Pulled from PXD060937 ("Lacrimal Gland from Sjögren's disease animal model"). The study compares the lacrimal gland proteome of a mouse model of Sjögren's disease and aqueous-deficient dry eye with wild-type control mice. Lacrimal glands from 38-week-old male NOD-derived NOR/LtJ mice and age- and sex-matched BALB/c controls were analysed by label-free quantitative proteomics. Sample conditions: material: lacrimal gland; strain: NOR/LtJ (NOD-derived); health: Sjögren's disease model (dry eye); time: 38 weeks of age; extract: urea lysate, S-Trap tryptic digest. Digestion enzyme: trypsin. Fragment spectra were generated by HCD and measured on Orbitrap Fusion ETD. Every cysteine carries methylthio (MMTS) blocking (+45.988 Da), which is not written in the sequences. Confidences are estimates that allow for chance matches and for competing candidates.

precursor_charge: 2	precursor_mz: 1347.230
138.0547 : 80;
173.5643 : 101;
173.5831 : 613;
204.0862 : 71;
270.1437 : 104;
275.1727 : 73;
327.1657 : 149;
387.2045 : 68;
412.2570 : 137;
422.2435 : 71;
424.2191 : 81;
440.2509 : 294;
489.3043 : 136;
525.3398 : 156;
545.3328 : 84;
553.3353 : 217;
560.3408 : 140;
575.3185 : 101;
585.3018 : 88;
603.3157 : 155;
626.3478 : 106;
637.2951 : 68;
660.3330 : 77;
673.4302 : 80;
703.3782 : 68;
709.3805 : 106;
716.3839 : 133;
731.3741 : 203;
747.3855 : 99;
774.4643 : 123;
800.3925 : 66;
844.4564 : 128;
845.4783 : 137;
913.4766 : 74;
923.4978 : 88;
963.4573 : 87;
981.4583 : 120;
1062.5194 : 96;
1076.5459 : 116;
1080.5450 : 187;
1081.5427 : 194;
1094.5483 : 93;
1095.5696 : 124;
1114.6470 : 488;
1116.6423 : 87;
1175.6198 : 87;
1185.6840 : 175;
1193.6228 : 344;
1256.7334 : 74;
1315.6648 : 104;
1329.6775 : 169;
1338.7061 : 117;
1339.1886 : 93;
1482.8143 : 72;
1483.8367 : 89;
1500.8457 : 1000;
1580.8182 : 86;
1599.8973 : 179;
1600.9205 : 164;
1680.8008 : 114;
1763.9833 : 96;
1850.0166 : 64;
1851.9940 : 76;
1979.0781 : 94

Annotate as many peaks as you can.
270.1437 int PTA
275.1727 y2
327.1657 int PTAG
387.2045 int PFAA
412.2570 a5
422.2435 b5-18
440.2509 b5
489.3043 y4
525.3398 a6
553.3353 b6
560.3408 y5
603.3157 int PTAGIY
673.4302 y6
844.4564 b9
913.4766 b10-18
1076.5459 b11-18
1094.5483 b11
1114.6470 y11
1175.6198 b12-18
1185.6840 y12
1193.6228 b12
1256.7334 y13
1500.8457 y15
1850.0166 y18

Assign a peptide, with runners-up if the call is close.
IPTAGIYGASYVPFAAPATATIATLQK, 99%

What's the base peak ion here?
mz=1500.8457; ion=y15; description=the last 15 residues (PFAAPATATIATLQK), charge 1+

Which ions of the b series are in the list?
b5, b6, b9, b11 and b12.

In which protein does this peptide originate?
RNA-binding protein 47 (Rbm47, Q91WT8), residues 531 to 557.

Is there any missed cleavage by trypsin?
Zero.